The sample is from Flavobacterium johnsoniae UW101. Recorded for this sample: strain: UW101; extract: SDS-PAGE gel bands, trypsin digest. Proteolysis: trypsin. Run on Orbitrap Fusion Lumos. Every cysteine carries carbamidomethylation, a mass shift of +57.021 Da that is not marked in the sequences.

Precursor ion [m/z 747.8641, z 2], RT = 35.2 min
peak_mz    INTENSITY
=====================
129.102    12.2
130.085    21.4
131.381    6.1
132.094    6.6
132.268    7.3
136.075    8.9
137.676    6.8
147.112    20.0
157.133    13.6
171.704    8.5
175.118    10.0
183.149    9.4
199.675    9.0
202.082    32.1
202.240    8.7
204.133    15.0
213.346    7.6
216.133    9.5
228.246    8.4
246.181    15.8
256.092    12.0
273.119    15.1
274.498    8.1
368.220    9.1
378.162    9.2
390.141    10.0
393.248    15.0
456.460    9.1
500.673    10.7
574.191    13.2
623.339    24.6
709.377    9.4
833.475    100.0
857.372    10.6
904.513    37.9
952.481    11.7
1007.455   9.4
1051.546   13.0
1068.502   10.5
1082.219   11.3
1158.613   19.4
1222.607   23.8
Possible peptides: {"NSAGNM(ox)APITEFVK": "very high, 99%"}
Monoisotopic mass: 1493.7184 Da | Precursor mass error: -3.2 ppm | Matched intensity: 63% | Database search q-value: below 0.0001 | Protein match: Transporter, hydrophobe/amphiphile efflux-1 (HAE1) family (Fjoh_4131, A5FCD3) | Position in protein: 788-801 | Protein's organism: Flavobacterium johnsoniae
Assigned peaks: 129.102 is y(1)-18, 130.085 is y(1)-17, 147.112 is y(1), 202.082 is b(2), 246.181 is y(2), 256.092 is b(3)-17, 273.119 is b(3), 378.162 is internal TEF, 390.141 is internal AGNM(ox), 393.248 is y(3), 574.191 is b(6)-17, 623.339 is y(5), 833.475 is y(7), 904.513 is y(8), 1051.546 is y(9), 1158.613 is y(11)-64, 1222.607 is y(11)